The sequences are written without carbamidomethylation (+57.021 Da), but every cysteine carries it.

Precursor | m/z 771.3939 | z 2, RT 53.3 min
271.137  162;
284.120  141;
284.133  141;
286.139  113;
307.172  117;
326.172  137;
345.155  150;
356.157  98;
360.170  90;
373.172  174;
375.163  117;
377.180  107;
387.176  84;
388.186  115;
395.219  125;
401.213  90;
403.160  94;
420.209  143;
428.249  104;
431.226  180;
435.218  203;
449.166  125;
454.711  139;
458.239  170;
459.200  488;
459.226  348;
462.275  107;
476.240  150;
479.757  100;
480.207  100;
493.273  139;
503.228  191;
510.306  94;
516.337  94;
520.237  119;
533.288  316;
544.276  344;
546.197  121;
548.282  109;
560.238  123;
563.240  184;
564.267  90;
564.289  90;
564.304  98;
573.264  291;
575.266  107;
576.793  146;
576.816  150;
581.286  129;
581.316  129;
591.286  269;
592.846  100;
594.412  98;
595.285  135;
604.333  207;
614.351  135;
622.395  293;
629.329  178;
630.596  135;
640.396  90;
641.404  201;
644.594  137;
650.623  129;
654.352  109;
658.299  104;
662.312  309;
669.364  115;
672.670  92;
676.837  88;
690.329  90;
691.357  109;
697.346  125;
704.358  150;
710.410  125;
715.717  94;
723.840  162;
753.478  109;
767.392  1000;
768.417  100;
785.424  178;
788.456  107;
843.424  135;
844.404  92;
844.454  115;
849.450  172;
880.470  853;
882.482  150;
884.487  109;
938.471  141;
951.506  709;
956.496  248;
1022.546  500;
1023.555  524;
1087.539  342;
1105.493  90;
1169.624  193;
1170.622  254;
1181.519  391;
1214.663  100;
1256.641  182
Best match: ADVSFAALYALADSK, almost certain
PTMs: none | Molecular formula: C70H108N16O23 | Mass error: -2.6 ppm | Matched intensity: 37% | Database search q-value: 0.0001 | Taxon: Caulobacter vibrioides | Residues the ladder does not order: A1-V3, A12-K15
Fragment matches: 286.139 [b3], 373.172 [b4], 377.180 [int SFAA], 420.209 [y4], 520.237 [b5], 533.288 [y5], 573.264 [b6-H2O], 576.793 [y11-NH3++], 591.286 [b6], 604.333 [y6], 662.312 [b7], 669.364 [y13-H2O++], 767.392 [y7], 880.470 [y8], 938.471 [b9], 951.506 [y9], 1022.546 [y10], 1023.555 [y10 iso1], 1169.624 [y11], 1170.622 [y11 iso1], 1256.641 [y12]

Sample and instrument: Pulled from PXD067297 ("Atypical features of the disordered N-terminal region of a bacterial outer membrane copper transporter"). Sample species: Caulobacter vibrioides NA1000. Sample conditions: strain: NA1000; medium: PYE. Protease used: trypsin. These spectra were measured on timsTOF Pro.